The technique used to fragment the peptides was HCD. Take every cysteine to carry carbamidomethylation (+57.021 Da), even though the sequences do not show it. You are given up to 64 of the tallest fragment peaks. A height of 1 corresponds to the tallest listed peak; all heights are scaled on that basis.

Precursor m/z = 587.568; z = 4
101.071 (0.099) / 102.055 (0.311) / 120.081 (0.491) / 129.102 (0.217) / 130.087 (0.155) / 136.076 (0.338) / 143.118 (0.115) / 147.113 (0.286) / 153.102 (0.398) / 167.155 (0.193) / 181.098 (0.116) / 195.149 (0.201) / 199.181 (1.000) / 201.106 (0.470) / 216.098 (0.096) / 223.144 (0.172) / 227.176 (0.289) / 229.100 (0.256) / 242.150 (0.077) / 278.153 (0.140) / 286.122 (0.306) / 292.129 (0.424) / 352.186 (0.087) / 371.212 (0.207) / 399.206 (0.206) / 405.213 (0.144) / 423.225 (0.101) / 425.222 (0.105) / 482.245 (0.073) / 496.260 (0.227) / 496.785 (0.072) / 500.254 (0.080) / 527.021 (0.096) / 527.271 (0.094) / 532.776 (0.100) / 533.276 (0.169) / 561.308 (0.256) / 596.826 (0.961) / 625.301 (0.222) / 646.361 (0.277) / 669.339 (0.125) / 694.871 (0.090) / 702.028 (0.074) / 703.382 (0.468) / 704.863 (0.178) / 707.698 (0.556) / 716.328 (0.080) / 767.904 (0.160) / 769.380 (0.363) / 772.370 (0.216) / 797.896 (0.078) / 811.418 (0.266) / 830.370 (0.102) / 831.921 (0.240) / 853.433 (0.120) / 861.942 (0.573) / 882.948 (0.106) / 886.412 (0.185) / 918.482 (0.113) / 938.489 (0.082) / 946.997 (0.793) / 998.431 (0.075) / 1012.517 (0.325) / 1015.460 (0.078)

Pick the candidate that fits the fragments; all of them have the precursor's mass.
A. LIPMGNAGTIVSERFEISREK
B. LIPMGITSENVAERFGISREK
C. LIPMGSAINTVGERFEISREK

B fits best. Matched b and y ions by option: 6 for A, 14 for B and 6 for C.

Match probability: 0.99
Fragment annotation: 102.06 imm E, 120.08 imm F, 129.10 y1-H2O, 130.09 y1-NH3, 147.11 y1, 199.18 a2, 201.11 int(PM-CO), 227.18 b2, 229.10 int(PM), 286.12 int(PMG), 399.21 int(IPMG), 405.21 int(FGIS), 496.79 y8^2, 500.25 int(PMGIT), 561.31 y9^2, 596.83 y10^2, 646.36 y11^2, 694.87 y12-NH3^2, 703.38 y12^2, 707.70 y19^3, 767.90 y13^2, 811.42 y14^2, 853.43 y15-NH3^2, 861.94 y15^2, 918.48 y16^2, 938.49 y17-NH3^2, 947.00 y17^2, 1012.52 y18^2